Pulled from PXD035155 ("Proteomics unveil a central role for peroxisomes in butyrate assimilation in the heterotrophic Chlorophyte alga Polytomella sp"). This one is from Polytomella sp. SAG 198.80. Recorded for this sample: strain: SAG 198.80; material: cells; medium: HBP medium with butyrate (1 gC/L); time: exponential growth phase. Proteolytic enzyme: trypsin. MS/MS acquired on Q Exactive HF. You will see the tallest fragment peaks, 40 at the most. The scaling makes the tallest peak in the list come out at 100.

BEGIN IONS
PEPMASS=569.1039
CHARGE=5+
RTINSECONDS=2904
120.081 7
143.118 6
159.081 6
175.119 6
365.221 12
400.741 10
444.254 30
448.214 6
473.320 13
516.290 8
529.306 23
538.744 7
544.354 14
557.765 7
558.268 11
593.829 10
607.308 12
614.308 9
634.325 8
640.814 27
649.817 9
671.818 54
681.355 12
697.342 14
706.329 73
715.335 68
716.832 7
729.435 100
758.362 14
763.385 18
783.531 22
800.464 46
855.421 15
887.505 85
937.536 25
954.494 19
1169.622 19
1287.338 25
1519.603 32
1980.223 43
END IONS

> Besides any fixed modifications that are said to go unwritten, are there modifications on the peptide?
Yes. Modification entry: carbamidomethylation on C10.

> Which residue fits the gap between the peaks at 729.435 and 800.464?
The distance between the peaks is 71.029, which fits the residue mass of alanine (A), 71.037.

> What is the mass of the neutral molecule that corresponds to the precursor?
Neutral mass = 5 × (m/z − 1.00728) = 2840.483 Da.

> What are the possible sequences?
MPGLAHPHLC[Carbamidomethyl]LDSILEGISAGGAAGLKR, 0.99

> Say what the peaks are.
175.119 y1
473.320 y4
544.354 y5
729.435 y8
365.221 y8^2
800.464 y9
400.741 y9^2
887.505 y10
444.254 y10^2
529.306 y12^2
593.829 y13^2
607.308 b6
954.494 b9
557.765 b10^2
614.308 b11^2
671.818 b12^2
448.214 b12^3
715.335 b13^2
1169.622 y13-17
706.329 b13-18^2

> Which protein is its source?
3-hydroxyacyl-CoA dehydrogenase (PPAR00522_LOCUS4198, A0A7S0UTE4, Polytomella parva), residues 235 to 262.

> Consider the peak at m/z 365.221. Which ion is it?
The peak at m/z 365.221 comes from y8^2, that is, the last 8 residues (GGAAGLKR), charge 2+.

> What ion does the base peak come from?
The peak at m/z 729.435 belongs to y8, i.e. the last 8 residues (GGAAGLKR), charge 1+.

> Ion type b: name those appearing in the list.
b6, b9, b10, b11, b12 and b13.